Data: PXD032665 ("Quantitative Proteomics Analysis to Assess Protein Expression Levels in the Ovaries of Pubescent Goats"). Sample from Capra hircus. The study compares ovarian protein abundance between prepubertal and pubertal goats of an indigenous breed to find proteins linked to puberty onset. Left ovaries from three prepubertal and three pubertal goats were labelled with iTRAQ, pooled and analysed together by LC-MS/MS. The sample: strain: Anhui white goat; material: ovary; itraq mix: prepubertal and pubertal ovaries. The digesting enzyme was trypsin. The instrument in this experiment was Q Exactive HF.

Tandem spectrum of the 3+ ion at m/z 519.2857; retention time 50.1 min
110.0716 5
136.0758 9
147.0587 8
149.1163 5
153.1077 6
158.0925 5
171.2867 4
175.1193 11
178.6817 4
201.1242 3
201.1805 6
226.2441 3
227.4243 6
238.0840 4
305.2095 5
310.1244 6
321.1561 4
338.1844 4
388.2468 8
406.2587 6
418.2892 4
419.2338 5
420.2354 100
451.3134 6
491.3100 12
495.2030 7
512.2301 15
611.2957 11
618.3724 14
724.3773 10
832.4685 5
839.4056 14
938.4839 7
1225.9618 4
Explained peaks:
175.12 → y1 +R
338.18 → y2 +Y
512.23 → y3 +C(+71.04)
611.30 → y4 +V
724.38 → y5 +L
839.41 → y6 +D
938.48 → y7 +V
420.24 → b1 +(+304.21)-D
618.37 → b3 +VV
832.47 → b5 +VD
158.09 → y1-NH3
321.16 → y2-NH3
495.20 → y3-NH3
491.31 → a2
136.08 → imm(Y)
305.21 → tag ion
Call: (+304.21)-DVVVDLVC(+71.04)YR
Est. probability: 90%
Calculated mass: 1554.8383 Da
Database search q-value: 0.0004
Measured neutral mass: 1554.835 Da
Order taken from the database: none